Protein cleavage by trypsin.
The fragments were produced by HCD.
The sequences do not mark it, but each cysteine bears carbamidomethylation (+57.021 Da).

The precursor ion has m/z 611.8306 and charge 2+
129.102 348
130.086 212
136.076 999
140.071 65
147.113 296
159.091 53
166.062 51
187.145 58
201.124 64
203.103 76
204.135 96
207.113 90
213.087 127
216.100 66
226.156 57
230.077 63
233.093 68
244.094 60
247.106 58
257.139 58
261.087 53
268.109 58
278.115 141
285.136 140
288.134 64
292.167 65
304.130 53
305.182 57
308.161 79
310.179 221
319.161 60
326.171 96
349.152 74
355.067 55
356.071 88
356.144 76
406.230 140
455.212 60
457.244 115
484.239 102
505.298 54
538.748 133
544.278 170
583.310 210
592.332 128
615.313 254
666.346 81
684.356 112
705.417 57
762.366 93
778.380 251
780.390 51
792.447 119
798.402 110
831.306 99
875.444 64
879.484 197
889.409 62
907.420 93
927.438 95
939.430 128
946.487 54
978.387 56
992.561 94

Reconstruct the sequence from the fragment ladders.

Neutral precursor mass: 1221.647 Da, from m/z 611.8306 at charge 2+.

y series | from C-terminus | start H2O + H+ (19.018):
y1 147.113: +128.095 = K
y2 204.135: +57.022 = G
y3 305.182: +101.047 = T
y4 406.230: +101.048 = T
y5 505.298: +99.068 = V
y6 592.332: +87.034 = S
y7 705.417: +113.085 = L/I
y8 792.447: +87.030 = S
y9 879.484: +87.037 = S
y10 992.561: +113.077 = L/I
Subtract the last y ion from the whole peptide (MH+): 230.09 = possibly E + T, or M + V (order not shown)

Reading, N- to C-terminus: {230.09}LSSLSVTTGK (unresolved stretches are given as masses). Any L could be I.

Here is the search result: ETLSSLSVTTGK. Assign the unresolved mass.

230.09: ET, 230.090 by calculation
Whole peptide: calculated 1221.645 Da, measured 1221.647.

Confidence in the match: high
Annotated peaks: {"y1": 147.113, "y2": 204.135, "y3": 305.182, "y4": 406.230, "y5": 505.298, "y6": 592.332, "y7": 705.417, "y8": 792.447, "y9": 879.484, "y10": 992.561, "y1-H2O": 129.102, "y1-NH3": 130.086, "b2-H2O": 213.087, "b3-H2O": 326.171, "a2": 203.103}
Apparently also in the isolation window: KPEEVTNEEYASFYK [z=3] - b2 226.156, y2 310.179, y3 457.244, b4 484.239, y4 544.278, b5 583.310, y5 615.313, b6 684.356, y6 778.380, b7 798.402, y7 907.420, b8 927.438